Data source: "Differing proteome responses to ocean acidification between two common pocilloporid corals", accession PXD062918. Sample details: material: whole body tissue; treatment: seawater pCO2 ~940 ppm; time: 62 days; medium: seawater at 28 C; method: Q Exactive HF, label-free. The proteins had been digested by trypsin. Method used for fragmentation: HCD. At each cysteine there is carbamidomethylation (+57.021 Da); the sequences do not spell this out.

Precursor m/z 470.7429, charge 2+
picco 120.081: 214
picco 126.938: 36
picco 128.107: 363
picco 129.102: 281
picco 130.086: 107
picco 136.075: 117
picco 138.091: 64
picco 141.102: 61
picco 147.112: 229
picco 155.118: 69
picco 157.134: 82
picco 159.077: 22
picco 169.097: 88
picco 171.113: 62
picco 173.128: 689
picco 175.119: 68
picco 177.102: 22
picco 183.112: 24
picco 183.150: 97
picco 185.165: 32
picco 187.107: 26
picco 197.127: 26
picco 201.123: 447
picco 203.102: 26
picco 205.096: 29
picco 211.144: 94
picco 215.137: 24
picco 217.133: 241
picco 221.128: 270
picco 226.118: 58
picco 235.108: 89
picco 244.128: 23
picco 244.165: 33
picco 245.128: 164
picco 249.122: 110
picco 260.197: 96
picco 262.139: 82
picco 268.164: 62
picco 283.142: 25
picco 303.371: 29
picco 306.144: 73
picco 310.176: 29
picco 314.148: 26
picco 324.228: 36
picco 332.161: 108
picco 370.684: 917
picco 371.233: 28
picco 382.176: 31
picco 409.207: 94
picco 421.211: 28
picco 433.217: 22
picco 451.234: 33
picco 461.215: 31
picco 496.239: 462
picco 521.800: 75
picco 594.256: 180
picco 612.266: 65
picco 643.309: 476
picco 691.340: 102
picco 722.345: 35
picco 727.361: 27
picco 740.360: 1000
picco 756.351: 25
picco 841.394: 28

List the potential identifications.
VTPFSFDK (confident)

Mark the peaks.
120.081: Imm-F
129.102: y1-H2O+
130.086: y1-NH3+
147.112: y1+
173.128: a2+
183.112: b2-H2O+
201.123: b2+
217.133: internal PF-CO
235.108: internal FS
244.128: y2-H2O+
245.128: internal PF
262.139: y2+
314.148: internal PFS-H2O
332.161: internal PFS
370.684: y6++
382.176: internal FSF
409.207: y3+
421.211: y7++
496.239: y4+
594.256: internal PFSFD
643.309: y5+
722.345: y6-H2O+
740.360: y6+

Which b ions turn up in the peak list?
b2.

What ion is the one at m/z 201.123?
The signal at m/z 201.123 is annotated b2+: the first 2 residues (VT), charge 1+.

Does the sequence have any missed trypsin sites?
No.

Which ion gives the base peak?
m/z 740.360 = y6+; the last 6 residues (PFSFDK), charge 1+.